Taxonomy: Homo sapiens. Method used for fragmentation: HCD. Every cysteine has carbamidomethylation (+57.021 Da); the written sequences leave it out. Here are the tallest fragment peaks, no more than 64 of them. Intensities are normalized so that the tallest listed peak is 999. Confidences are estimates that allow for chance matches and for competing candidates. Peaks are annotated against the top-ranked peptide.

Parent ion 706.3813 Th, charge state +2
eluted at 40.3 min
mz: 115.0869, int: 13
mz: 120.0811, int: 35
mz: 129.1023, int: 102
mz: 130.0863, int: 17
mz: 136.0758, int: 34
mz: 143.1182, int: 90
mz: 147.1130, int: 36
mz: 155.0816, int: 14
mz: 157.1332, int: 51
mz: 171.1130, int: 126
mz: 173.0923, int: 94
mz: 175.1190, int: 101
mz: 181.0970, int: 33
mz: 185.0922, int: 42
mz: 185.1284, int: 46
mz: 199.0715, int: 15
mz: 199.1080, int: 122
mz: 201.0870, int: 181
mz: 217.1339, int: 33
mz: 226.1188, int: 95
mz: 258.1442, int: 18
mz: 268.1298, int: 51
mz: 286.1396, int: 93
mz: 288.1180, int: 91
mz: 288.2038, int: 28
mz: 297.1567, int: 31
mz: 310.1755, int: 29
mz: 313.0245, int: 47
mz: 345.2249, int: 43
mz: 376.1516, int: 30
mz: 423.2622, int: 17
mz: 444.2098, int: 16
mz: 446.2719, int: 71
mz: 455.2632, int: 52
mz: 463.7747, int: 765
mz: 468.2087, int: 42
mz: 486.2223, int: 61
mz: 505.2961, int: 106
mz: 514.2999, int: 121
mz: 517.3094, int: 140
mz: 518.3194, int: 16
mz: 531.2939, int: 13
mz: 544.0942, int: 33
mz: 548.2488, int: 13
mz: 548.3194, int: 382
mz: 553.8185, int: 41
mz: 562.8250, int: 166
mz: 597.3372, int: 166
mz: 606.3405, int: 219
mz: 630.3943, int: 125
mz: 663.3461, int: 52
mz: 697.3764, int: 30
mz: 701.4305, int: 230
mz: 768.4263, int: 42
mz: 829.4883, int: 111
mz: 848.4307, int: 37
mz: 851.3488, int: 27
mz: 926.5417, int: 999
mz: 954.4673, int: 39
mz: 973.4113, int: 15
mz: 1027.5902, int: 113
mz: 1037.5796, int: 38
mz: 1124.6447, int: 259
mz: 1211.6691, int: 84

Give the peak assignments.
175.1190 = y1; 288.2038 = y2; 345.2249 = y3; 446.2719 = y4; 517.3094 = y5; 630.3943 = y6; 701.4305 = y7; 829.4883 = y8; 926.5417 = y9; 463.7747 = y9++; 1027.5902 = y10; 514.2999 = y10++; 1124.6447 = y11; 562.8250 = y11++; 1211.6691 = y12; 606.3405 = y12++; 201.0870 = b2; 288.1180 = b3; 486.2223 = b5; 455.2632 = y9-NH3++; 505.2961 = y10-H2O++; 553.8185 = y11-H2O++; 597.3372 = y12-H2O++; 468.2087 = b5-H2O; 173.0923 = a2; 697.3764 = precursor-H2O++; 143.1182 = GI-CO internal; 157.1332 = AL-CO internal; 171.1130 = GI internal; 181.0970 = PT-H2O internal; 185.0922 = SP internal; 185.1284 = AL internal; 199.1080 = PT internal; 226.1188 = PQ internal; 268.1298 = SPT-H2O internal; 286.1396 = SPT internal; 297.1567 = PQA internal

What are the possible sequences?
AESPTPQALATGIR (prob. 99%)

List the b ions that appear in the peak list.
b2, b3 and b5.

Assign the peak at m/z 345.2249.
The peak at m/z 345.2249 is assigned to y3, which represents the last 3 residues (GIR), charge 1+.